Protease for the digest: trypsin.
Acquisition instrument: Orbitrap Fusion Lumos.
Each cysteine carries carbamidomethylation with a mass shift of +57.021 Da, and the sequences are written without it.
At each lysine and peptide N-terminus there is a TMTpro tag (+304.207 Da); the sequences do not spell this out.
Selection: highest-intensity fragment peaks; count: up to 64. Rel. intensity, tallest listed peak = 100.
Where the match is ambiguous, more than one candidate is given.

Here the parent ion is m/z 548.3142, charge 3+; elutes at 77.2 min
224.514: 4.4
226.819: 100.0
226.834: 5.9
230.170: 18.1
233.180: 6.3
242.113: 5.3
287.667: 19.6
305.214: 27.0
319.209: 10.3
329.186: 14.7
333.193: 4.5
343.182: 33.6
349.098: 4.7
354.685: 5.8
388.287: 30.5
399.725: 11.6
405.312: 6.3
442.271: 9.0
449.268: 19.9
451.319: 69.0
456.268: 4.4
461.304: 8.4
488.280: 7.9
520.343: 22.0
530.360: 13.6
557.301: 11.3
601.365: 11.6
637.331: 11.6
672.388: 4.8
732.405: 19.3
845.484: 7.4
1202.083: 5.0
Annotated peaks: y4 (488.280), y5 (601.365), y6 (732.405), y7 (845.484), b1 (442.271), b2 (557.301), b3(2+) (343.182), b4(2+) (399.725), b5(2+) (456.268), intact tag (305.214)
Peptide: HDQLLMLIAER
Confidence: confident, 99%
PTMs: only the fixed ones
Mass error: +0.6 ppm
Intensity explained: 27%
Bonds covered: 7 of 10
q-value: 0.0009
Precursor neutral mass: 1641.921 Da
Order not shown by the fragments: I8-R11